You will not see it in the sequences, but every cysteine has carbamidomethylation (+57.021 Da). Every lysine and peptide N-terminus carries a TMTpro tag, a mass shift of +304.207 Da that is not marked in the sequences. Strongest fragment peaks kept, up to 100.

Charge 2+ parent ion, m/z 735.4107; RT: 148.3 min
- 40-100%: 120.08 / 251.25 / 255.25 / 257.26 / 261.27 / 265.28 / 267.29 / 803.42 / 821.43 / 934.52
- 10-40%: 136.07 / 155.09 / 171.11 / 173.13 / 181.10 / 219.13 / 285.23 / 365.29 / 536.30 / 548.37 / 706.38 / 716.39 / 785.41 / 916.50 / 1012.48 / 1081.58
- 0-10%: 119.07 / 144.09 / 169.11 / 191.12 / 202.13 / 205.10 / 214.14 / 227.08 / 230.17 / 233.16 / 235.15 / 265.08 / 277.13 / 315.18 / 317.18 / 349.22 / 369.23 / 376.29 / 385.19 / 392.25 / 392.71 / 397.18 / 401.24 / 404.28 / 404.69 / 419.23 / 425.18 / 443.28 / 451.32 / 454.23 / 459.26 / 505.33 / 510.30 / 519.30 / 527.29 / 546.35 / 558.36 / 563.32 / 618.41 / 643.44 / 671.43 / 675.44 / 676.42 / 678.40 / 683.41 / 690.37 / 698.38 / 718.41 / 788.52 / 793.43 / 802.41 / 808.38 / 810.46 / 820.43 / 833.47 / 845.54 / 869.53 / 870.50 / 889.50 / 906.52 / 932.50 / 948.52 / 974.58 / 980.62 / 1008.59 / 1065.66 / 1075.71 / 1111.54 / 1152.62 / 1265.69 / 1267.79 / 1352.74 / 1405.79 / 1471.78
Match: SSGPTSLFAVTV
Posterior probability: 0.99
Formula: C60[13C]7H109N13[15N]2O21
Calculated mass: 1468.8098 Da
Precursor mass error: -2.0 ppm
Matched intensity: 30%
Protein: Heterogeneous nuclear ribonucleoprotein U (Hnrnpu, A0A8C2MT42)
Protein positions: 180-191
Residues whose order the peaks leave open: S2-G3, P4-S6
Assigned peaks: 120.08 imm(F), 219.13 y2, 392.25 b1, 536.30 b3, 716.39 b5-H2O, 718.41 y7-H2O, 793.43 a6, 803.42 b6-H2O, 821.43 b6, 906.52 a7, 916.50 b7-H2O, 934.52 b7, 1081.58 b8, 1152.62 b9, 1352.74 b11

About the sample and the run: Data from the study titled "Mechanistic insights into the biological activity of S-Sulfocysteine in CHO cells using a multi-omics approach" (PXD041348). The origin of the sample is Cricetulus griseus. The sample: run type: fraction series; strain: CHO-K1 GS; material: cells; extract: tryptic peptides, high pH reversed-phase fraction; fraction: fraction 3. The digest was prepared with trypsin. The spectra were recorded on timsTOF Pro.